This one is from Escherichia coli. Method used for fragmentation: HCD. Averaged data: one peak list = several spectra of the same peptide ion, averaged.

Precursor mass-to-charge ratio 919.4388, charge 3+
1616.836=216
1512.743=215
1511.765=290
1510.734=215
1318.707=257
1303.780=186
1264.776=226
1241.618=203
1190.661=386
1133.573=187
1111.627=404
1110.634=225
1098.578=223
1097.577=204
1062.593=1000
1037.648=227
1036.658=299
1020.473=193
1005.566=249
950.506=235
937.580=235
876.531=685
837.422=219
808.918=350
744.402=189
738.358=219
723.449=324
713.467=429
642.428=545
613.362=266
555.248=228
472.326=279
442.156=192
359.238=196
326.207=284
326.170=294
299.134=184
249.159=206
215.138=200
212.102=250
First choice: LTGYDAVC(cam)MQPN(deam)SGAQGEYAGLLAIR (confidence 0.75); or LTGYDAVC(cam)MQ(deam)PNSGAQGEYAGLLAIR (confidence 0.15)
Same sequence; the site is what is uncertain.
Assignments (top candidate):
* 1062.59 = y10
* 876.53 = y8
* 642.43 = y6
* 713.47 = y7
* 1190.66 = y11
* 472.33 = y4
* 1318.71 = y13
* 1005.57 = y9
* 215.14 = b2
* 359.24 = y3